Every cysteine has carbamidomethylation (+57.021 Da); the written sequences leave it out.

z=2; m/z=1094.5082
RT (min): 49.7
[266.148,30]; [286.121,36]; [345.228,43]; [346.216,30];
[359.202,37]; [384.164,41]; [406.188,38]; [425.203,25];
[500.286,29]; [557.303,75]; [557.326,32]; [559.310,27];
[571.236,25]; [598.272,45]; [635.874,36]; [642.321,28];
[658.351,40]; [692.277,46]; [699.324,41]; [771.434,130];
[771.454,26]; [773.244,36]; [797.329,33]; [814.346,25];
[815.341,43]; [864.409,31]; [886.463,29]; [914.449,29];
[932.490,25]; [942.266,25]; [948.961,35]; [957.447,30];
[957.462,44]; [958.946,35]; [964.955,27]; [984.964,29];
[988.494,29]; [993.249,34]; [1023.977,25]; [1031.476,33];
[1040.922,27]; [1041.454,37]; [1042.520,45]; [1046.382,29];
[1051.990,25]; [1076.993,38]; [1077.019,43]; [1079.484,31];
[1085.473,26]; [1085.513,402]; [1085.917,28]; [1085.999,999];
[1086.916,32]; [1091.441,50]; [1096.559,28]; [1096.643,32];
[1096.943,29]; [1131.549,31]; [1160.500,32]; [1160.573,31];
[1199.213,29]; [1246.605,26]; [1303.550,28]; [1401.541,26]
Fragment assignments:
345.228: y3
557.303: y5
658.351: y6
771.434: y7
886.463: y8
1246.605: y11
864.409: y16 2+
598.272: b5
699.324: b6
814.346: b7
797.329: b7-NH3
1085.513: parent-H2O 2+
1085.999: parent-NH3 2+
ID: QFQGHTDGASCIDLTPDGLR - high, 99%
Modified residues: only the fixed ones; Molecular formula: C91H142N28O33S; Mass error: +0.2 ppm; Intensity explained: 54%; Measured neutral mass: 2187.002 Da

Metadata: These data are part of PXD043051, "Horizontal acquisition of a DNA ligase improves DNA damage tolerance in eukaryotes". Sample from Adineta vaga. Proteolytic enzyme: trypsin. MS instrument: timsTOF Pro.